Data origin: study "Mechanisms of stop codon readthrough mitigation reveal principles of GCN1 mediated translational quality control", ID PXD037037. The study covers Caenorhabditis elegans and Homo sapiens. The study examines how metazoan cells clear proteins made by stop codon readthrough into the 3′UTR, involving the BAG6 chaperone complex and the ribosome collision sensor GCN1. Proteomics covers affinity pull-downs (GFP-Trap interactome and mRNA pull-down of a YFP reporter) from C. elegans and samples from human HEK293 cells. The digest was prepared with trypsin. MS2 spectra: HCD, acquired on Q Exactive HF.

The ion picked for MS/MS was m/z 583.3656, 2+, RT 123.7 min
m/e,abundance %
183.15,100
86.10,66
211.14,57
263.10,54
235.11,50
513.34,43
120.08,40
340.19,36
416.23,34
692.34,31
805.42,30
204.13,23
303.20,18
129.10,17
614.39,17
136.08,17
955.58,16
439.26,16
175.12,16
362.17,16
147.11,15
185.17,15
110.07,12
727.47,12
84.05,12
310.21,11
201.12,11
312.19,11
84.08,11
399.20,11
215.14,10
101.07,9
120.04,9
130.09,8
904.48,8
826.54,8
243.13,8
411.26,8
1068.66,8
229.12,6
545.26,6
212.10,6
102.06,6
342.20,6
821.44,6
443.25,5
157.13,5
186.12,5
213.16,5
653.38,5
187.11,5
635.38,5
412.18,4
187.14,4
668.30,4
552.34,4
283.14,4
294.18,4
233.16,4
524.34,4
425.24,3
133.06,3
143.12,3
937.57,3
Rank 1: PLEVITPLVGK (0.99)
Molecular formula: C55H96N12O15
Calculated monoisotopic mass: 1164.7118 Da
Error: +4.1 ppm
Cleavages seen: 9 of 10
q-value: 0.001
From protein: UBX domain-containing protein 4 (ubxn-4, P34631)
Protein positions: 88-98
Protein's organism: Caenorhabditis elegans
Assigned peaks: 84.05 imm E-H2O, 84.08 imm K-NH3, 86.10 imm L/I, 102.06 imm E, 129.10 y1-H2O, 130.09 y1-NH3, 147.11 y1, 183.15 a2, 185.17 internal-VI-CO, 186.12 y2-H2O, 187.11 y2-NH3, 187.14 internal-IT-CO, 201.12 internal-EV-CO, 204.13 y2, 211.14 b2, 213.16 internal-VI, 215.14 internal-IT, 229.12 internal-EV, 243.13 internal-LE, 303.20 y3, 310.21 internal-PLV, 312.19 a3, 340.19 b3, 342.20 internal-LEV, 411.26 a4, 439.26 b4, 443.25 internal-EVIT, 513.34 y5, 524.34 a5, 552.34 b5, 614.39 y6, 635.38 b6-H2O, 653.38 b6, 727.47 y7, 826.54 y8, 937.57 y9-H2O, 955.58 y9, 1068.66 y10